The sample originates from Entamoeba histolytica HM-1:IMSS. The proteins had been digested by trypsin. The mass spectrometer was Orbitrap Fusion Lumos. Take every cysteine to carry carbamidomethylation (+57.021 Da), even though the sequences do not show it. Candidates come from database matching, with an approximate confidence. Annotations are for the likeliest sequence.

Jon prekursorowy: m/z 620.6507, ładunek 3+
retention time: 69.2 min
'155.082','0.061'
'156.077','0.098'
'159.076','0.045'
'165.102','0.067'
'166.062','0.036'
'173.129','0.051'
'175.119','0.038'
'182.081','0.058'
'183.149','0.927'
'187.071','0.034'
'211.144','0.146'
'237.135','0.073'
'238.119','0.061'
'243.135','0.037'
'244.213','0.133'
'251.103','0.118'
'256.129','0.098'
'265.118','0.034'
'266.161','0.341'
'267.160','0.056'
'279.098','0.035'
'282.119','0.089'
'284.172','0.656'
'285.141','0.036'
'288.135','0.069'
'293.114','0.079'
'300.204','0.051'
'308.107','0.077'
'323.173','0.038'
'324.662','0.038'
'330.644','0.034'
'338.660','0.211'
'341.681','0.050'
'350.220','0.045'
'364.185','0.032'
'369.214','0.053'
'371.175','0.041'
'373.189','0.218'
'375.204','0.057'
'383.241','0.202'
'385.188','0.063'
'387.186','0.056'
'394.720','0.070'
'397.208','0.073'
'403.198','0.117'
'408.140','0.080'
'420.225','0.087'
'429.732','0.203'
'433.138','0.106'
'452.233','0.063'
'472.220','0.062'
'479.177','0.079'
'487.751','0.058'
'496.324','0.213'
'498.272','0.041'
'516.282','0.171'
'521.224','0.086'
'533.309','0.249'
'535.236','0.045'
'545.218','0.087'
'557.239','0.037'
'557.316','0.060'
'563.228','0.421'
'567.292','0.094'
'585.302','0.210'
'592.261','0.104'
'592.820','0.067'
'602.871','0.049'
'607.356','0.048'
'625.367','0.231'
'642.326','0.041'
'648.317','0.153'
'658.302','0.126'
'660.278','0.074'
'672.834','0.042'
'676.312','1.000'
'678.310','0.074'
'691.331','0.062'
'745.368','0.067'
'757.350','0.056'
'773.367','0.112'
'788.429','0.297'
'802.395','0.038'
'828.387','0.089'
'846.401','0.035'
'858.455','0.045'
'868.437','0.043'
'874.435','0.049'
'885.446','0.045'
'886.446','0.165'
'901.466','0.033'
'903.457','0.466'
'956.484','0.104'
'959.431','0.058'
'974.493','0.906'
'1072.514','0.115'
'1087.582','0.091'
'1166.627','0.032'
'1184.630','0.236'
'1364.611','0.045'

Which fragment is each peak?
676.312	b6
183.149	a2
974.493	y8
284.172	y2
903.457	y7
563.228	int. PGTFC
266.161	y2-18
788.429	y6
1184.630	y10
625.367	y5
496.324	y4
383.241	y3
516.282	b5
886.446	b8
648.317	a6
211.144	b2
658.302	b6-18
251.103	int. DY-28
403.198	int. PGTF
1072.514	b10
773.367	b7
956.484	y8-18
256.129	int. PGT
1087.582	y9
521.224	int. DYEL
408.140	int. DYE
293.114	int. YE
479.177	int. ADYE
308.107	int. FC
660.278	int. PGTFCP
397.208	int. PIAD
237.135	int. VH
394.720	y6(2+)
592.820	y10(2+)
745.368	a7
452.233	y7(2+)
155.082	int. PG
238.119	int. PGT-18
487.751	y8(2+)
369.214	b4
607.356	y5-18
858.455	a8
350.220	int. LVH
885.446	y7-18
1364.611	b12
159.076	int. GT
868.437	b8-18
672.834	y11(2+)
498.272	b5-18
371.175	int. CPI
243.135	int. EL
279.098	int. DY
265.118	int. YE-28
187.071	int. AD
1166.627	y10-18

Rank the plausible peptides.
{"LPGTFCPIADYELVHK": "95%"}

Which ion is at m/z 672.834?
The peak at m/z 672.834 belongs to y11(2+), i.e. the last 11 residues (CPIADYELVHK), charge 2+.

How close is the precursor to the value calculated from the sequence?
The deviation from the calculated m/z of 620.6502 is +0.8 ppm.